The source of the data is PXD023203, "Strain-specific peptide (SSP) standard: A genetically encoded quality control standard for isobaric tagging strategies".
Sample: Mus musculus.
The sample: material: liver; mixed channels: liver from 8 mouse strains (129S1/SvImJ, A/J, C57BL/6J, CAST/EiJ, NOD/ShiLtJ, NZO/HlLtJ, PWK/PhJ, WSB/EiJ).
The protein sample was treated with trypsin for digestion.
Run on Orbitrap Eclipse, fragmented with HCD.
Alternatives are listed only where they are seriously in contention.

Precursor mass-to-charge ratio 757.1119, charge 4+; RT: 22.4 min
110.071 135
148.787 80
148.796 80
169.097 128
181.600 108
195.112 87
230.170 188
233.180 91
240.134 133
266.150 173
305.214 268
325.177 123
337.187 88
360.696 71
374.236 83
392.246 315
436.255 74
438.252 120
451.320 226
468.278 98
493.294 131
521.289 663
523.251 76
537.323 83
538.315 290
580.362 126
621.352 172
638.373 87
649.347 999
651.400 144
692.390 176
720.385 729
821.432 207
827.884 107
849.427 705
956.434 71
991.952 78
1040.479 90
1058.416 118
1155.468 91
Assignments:
mz,ion
649.347,b(3)
720.385,b(4)
849.427,b(5)
521.289,b(2)
392.246,b(1)
305.214,whole tag
451.320,y(1)
821.432,a(5)
692.390,a(4)
266.150,int. PPA
621.352,a(3)
651.400,y(3)
110.071,H immonium
240.134,int. PAA
493.294,a(2)
169.097,int. PA
580.362,y(2)
827.884,y(12) 2+
1040.479,y(17) 2+
337.187,int. PPAA
195.112,int. PP
991.952,y(16) 2+
523.251,int. PPAAAD
956.434,y(15) 2+
Candidate sequences:
1. (tmtpro)-SEQAEPPAAADTHEAGDQNEAEK(tmtpro) with a sodium ion in place of a proton (+21.982 Da) (unlocalised) (confidence 90%)
Observed mass: 3024.418 Da